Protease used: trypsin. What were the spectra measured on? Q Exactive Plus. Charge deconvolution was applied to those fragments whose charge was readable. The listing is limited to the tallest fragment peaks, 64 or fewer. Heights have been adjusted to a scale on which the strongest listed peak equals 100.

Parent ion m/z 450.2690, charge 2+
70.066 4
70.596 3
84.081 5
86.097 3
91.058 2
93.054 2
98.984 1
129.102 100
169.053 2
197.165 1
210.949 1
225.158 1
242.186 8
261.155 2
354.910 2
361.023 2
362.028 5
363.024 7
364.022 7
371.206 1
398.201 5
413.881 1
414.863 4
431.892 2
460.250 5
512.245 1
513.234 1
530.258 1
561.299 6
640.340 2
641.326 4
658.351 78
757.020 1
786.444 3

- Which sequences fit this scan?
  LKPTAQNK (confidence 0.99)

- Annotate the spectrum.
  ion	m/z
immonium P	70.066
immonium K-NH3	84.081
immonium L/I	86.097
y1-H2O	129.102
b2-NH3	225.158
b2	242.186
y2	261.155
y3-H2O	371.206
internal PTAQ	398.201
y4	460.250
internal PTAQN	512.245
y5	561.299
y6-H2O	640.340
y6-NH3	641.326
y6	658.351
y7	786.444

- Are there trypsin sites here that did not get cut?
  No missed cleavages.

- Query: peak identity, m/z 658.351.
  The peak at m/z 658.351 is y6: the last 6 residues (PTAQNK), charge 1+.

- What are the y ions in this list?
  y2, y4, y5, y6 and y7.